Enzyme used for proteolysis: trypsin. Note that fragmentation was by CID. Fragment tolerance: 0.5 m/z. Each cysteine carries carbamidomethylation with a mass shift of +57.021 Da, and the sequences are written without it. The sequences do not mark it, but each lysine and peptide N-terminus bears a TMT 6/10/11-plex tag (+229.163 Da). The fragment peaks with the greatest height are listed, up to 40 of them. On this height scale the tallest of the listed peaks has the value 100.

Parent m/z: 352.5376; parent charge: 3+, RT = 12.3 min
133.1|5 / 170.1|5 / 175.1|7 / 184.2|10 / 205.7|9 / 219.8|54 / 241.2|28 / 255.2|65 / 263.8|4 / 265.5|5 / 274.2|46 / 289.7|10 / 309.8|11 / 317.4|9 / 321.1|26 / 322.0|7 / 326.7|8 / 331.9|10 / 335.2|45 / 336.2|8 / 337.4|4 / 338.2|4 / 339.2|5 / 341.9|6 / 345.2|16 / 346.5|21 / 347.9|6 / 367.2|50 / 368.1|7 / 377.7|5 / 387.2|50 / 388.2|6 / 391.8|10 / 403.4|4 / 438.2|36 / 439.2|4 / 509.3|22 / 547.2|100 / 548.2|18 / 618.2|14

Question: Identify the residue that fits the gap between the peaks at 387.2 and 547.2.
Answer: The step is 160.0; cysteine (C) with carbamidomethylation has residue mass 160.0 and matches it.

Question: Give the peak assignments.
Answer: y1 = 175.1; y3 = 387.2; y4 = 547.2; y5 = 618.2; y5^2 = 309.8; y6^2 = 345.2; b1 = 367.2; b1^2 = 184.2; b2 = 438.2; b2^2 = 219.8; b3 = 509.3; b3^2 = 255.2; b4^2 = 335.2; b5^2 = 391.8; a1 = 339.2; y2 or y4^2 = 274.2; parent-H2O^3 = 346.5; b1 M+1 = 368.1; y3 M+1 = 388.2; b2 M+1 = 439.2; y4 M+1 = 548.2

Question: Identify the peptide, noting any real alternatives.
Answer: HAACLVR
Reliability: firm, 98%